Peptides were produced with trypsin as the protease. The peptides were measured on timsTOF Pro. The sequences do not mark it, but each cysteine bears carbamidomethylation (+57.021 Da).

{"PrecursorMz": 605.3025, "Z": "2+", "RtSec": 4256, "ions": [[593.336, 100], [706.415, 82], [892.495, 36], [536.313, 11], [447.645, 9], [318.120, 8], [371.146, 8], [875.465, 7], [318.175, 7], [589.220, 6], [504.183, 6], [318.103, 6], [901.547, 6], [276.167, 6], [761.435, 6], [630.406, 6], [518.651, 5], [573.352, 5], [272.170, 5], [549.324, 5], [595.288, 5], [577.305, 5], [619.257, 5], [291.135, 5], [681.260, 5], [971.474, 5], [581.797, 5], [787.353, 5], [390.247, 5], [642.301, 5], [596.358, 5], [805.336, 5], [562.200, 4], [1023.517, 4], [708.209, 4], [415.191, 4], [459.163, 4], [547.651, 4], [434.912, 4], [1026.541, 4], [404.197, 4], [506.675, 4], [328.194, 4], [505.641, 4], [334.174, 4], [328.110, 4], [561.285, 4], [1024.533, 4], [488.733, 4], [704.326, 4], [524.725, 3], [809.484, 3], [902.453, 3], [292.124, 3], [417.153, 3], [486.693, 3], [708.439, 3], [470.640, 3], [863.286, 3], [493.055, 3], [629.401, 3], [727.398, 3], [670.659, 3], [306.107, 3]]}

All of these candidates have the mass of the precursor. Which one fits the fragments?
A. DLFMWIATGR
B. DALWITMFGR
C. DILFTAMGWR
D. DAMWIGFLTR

Candidate D, DAMWIGFLTR.

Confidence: 99%
Peak labels:
276.17,y2
318.10,b3
318.18,int(IGF)
504.18,b4
536.31,y4
593.34,y5
706.42,y6
875.47,y7-17
892.50,y7
1023.52,y8